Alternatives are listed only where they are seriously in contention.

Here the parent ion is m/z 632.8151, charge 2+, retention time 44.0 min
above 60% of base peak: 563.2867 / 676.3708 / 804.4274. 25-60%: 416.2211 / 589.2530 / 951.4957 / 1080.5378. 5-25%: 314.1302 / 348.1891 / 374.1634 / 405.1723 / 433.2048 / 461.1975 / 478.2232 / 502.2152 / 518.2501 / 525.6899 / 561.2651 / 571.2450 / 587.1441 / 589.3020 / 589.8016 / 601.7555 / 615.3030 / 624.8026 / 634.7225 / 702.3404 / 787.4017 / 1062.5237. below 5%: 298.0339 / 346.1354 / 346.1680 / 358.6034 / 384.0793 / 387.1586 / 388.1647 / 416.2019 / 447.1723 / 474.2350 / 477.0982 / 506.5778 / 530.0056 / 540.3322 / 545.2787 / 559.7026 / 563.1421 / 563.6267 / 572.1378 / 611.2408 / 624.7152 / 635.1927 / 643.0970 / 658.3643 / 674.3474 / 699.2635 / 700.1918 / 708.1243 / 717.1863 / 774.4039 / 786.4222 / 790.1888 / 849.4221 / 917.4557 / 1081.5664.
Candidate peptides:
* SPEFQLFGSPR, 0.99
Calculated mass: 1263.6248 Da
Error: -7.2 ppm
Share of listed intensity explained: 74%
Bond coverage: 7 of 10
Interpreted peaks:
  314.1302 b3+
  405.1723 internal-EFQ
  416.2211 y4+
  433.2048 a4+
  461.1975 b4+
  545.2787 y5-H2O+
  561.2651 a5+
  563.2867 y5+
  571.2450 b5-H2O+
  589.2530 b5+
  589.3020 y10++
  615.3030 internal-PEFQL
  658.3643 y6-H2O+
  674.3474 a6+
  676.3708 y6+
  702.3404 b6+
  786.4222 y7-H2O+
  787.4017 y7-NH3+
  804.4274 y7+
  951.4957 y8+
  1062.5237 y9-H2O+
  1080.5378 y9+

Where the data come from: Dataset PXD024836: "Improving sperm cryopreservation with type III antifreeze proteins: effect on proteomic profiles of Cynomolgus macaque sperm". Conditions of this sample: organism: Macaca fascicularis; material: sperm. The digest was prepared with trypsin. Mass spectrometer: timsTOF Pro.